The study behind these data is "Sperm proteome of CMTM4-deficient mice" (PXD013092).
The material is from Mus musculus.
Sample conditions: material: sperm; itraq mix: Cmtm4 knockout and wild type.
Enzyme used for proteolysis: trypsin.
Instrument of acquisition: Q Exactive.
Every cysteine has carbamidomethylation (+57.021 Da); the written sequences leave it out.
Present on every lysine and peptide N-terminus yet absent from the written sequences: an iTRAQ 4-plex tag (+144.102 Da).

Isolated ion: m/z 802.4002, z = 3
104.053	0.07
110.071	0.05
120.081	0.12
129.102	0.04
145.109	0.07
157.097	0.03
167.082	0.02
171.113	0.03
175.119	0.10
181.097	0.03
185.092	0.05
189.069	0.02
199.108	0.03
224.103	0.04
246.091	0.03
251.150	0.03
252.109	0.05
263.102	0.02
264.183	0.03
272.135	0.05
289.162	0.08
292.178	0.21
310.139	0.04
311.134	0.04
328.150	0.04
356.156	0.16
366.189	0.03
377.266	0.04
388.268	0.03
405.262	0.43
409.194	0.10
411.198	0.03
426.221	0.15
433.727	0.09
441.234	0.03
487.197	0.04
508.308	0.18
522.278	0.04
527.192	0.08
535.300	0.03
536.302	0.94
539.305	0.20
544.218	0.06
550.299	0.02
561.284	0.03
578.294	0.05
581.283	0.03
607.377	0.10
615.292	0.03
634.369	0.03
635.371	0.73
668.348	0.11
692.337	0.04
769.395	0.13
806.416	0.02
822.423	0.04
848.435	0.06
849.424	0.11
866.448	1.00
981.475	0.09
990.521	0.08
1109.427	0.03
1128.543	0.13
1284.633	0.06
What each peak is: y1 +R 175.119; y2 +N 289.162; y3 +H 426.221; y4 +I 539.305; y5 +E 668.348; y6 +T 769.395; y7 +P 866.448; y7²⁺ 433.727; y8 +D 981.475; y9 +F 1128.543; y11 +GV 1284.633; b1 +F 292.178; b2 +I 405.262; b3 +M 536.302; b4 +V 635.371; b8 990.521; y2-NH3 272.135; y3-NH3 409.194; y4-NH3 522.278; y7-H2O 848.435; y7-NH3 849.424; a1 264.183; a2 377.266; a3 508.308; a4 607.377; int GV-CO 129.102; int GV 157.097; int PS-H2O 167.082; int PT-CO 171.113; int PT-H2O 181.097; int PS 185.092; int MG 189.069; int PT 199.108; int NM 246.091; int IH 251.150; int HN 252.109; int FD 263.102; int PTE-H2O 310.139; int PTE 328.150; int PSGN 356.156; int PTEI 441.234; int PSGNM 487.197; int PSGNMG 544.218; int PTEIH 578.294; int PTEIHN 692.337; immonium M 104.053; immonium H 110.071; immonium F 120.081; intact tag 145.109
Proposed peptides:
* FIMVPSGNMGVFDPTEIHNR - 99%
Modifications: only the fixed ones
Elemental formula: C104[13C]3H165N28[15N]O30S2
Monoisotopic mass: 2404.1790 Da
Explained intensity: 93%
Bond coverage: 15 of 19
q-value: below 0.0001